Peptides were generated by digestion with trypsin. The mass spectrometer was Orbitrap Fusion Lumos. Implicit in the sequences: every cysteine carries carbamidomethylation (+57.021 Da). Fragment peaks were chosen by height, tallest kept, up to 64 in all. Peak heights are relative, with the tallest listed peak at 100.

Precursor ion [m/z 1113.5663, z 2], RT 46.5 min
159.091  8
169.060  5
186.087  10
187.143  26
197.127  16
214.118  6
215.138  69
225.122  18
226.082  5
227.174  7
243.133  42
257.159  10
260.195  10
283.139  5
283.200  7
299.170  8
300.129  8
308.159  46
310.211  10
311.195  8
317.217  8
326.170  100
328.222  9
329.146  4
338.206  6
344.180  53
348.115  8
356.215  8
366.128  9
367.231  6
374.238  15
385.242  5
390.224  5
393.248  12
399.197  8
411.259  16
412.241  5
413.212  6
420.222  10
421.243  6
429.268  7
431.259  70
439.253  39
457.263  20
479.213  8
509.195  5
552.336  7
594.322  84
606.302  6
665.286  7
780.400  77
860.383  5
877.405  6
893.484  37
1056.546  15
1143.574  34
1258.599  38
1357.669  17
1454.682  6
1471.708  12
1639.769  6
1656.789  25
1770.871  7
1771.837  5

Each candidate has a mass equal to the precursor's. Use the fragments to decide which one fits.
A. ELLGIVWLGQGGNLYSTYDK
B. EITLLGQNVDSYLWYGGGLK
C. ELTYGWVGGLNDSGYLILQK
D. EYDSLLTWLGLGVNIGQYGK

Option: B; peptide: EITLLGQNVDSYLWYGGGLK. Count the b and y ions that match: 2 for A, 16 for B, 2 for C and 0 for D.

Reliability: 0.99
Explained peaks: 159.091 -> immonium W | 186.087 -> int(GQ) | 214.118 -> int(NV) | 215.138 -> a2+ | 225.122 -> b2-H2O+ | 227.174 -> int(LL) | 243.133 -> b2+ | 260.195 -> y2+ | 299.170 -> int(LGQ) | 300.129 -> int(GQN) | 310.211 -> int(ITL-H2O) | 317.217 -> y3+ | 326.170 -> b3-H2O+ | 328.222 -> int(ITL) | 329.146 -> int(NVD) | 344.180 -> b3+ | 348.115 -> int(DSY-H2O) | 366.128 -> int(DSY) | 374.238 -> y4+ | 385.242 -> int(TLLG) | 399.197 -> int(GQNV) | 413.212 -> int(LGQN) | 429.268 -> a4+ | 431.259 -> y5+ | 439.253 -> b4-H2O+ | 457.263 -> b4+ | 479.213 -> int(DSYL) | 552.336 -> b5-H2O+ | 594.322 -> y6+ | 780.400 -> y7+ | 893.484 -> y8+ | 1056.546 -> y9+ | 1143.574 -> y10+ | 1258.599 -> y11+ | 1357.669 -> y12+ | 1454.682 -> y13-NH3+ | 1471.708 -> y13+ | 1639.769 -> y15-NH3+ | 1656.789 -> y15+